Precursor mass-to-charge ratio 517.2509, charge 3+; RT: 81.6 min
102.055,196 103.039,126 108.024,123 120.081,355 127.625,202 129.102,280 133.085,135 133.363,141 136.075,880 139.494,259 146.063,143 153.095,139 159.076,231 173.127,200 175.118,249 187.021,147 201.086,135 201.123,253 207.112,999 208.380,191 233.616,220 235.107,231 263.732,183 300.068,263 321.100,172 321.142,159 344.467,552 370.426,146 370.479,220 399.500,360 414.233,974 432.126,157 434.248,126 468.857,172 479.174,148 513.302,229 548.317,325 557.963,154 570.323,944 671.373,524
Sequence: AYEDAETVTGVIN(-nh3)GK
Probability: 0.40
Other candidates: n/a
Observed mass: 1548.731 Da
Ion assignments:
mz,ion
207.112,a2
414.233,y4
570.323,y6
136.075,Imm-Y
671.373,y7
129.102,y1-H2O
201.123,internal TV
159.076,internal TG
235.107,b2
513.302,y5
173.127,internal TV-CO
102.055,Imm-E
479.174,b4
201.086,internal AE

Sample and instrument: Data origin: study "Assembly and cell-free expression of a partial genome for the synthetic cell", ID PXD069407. Sample conditions: material: cell-free expression reaction (PURE system); time: 16 h at 37 °C; extract: tryptic digest. The peptides result from digestion with trypsin. Instrument of acquisition: Q Exactive.